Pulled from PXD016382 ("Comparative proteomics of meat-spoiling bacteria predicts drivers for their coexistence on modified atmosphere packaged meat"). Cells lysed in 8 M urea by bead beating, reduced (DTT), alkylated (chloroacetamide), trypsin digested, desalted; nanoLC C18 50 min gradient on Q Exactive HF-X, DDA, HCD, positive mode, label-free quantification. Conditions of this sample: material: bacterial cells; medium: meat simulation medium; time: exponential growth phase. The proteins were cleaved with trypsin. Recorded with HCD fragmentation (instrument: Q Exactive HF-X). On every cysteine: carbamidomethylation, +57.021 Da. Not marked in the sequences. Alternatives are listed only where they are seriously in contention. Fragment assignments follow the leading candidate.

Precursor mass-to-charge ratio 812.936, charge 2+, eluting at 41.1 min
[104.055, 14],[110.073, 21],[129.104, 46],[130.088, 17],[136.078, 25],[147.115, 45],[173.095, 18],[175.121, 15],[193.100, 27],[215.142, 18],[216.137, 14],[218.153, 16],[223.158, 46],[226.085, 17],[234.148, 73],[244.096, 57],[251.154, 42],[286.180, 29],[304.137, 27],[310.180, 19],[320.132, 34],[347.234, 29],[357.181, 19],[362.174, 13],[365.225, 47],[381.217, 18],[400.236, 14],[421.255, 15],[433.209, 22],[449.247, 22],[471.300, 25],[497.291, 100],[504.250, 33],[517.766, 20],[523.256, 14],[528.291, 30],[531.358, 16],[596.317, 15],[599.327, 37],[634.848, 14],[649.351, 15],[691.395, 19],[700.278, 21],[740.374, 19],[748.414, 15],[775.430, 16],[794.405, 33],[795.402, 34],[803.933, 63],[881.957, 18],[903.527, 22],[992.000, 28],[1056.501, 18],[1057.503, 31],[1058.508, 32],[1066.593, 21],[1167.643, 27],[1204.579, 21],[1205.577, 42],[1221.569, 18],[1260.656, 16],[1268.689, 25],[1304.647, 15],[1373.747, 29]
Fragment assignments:
- y1 +K, 147.115
- y2 +S, 234.148
- y3 +L, 347.234
- y5 +AL, 531.358
- y7 +ED, 775.430
- y8 +K, 903.527
- y9 +Y, 1066.593
- y10 +T, 1167.643
- y11 +T, 1268.689
- y11++, 634.848
- y12++ +L, 691.395
- y13++ +N, 748.414
- b2 +EN, 244.096
- b3 +L, 357.181
- y1-H2O, 129.104
- y1-NH3, 130.088
- y2-H2O, 216.137
- b2-H2O, 226.085
- precursor-H2O++, 803.933
- Y immonium, 136.078
Matches:
1. ENLTTYKEDALLSK [firm, 99%]
Molecular formula: C71H117N17O26 | Monoisotopic mass: 1623.8356 Da | Backbone bonds with an ion: 11 of 13 | Source protein: DNA polymerase I (polA, A0A1D2LXK9) | Residues: 230-243 | Organism: Brochothrix thermosphacta | Neutral mass: 1623.857 Da | Order not fixed by the main ion series: E8-D9, A10-L11
Apparently also in the isolation window: TAM[+15.9949]VFGQMNEPPGAR, 2+, precursor 811.39. Ions: b2 173.095, y1 175.121, b3 320.132, y4 400.236, y5 497.291, y7 740.374, y10 1056.501